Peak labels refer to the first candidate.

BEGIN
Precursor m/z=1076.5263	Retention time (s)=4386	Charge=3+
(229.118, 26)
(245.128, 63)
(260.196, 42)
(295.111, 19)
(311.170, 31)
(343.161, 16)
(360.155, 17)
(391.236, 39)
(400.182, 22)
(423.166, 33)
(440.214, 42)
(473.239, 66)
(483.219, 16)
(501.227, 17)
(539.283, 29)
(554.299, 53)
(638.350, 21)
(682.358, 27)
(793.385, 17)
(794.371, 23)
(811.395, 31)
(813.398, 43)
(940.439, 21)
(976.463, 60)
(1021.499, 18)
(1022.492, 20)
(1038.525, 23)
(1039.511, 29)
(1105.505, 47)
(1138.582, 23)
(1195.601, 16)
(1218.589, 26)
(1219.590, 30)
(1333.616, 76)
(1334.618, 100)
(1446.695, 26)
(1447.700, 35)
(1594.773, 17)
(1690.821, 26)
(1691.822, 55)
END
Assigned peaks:
y2 +LK	260.20
y3 +M	391.24
y4 +Y	554.30
y5 +Q	682.36
y6 +M	813.40
y7 +Y	976.46
y8 +E	1105.51
y9 +L	1218.59
y10 +D	1333.62
y11 +I	1446.70
y13 +PF	1690.82
b5	501.23
b8 +PNV	811.40
b9 +E	940.44
b10 +V	1039.51
b11 +V	1138.58
b12 +G	1195.60
b5-H2O	483.22
b8-H2O	793.39
b8-NH3	794.37
b10-H2O	1021.50
a5	473.24
int(VE)	229.12
int(PF)	245.13
int(YM)	295.11
int(PNV)	311.17
int(LNN(+0.98))	343.16
int(DPF)	360.16
int(GIND)	400.18
int(YMQ)	423.17
int(LNN(+0.98)P)	440.21
int(PNVEV)	539.28
int(PNVEVV)	638.35
y9 isotope	1219.59
y10 isotope	1334.62
y11 isotope	1447.70
ID: ASLNN(+0.98)PNVEVVGINDPFIDLEYMQYMLK 0.50; ASLN(+0.98)NPNVEVVGINDPFIDLEYMQYMLK 0.45
Too few site-determining ions to place the modification firmly.
Taxon: Acetivibrio thermocellus

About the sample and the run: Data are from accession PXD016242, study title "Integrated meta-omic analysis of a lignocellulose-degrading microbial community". The digest was prepared with trypsin. The instrument in this experiment was Q Exactive; ions were fragmented by HCD.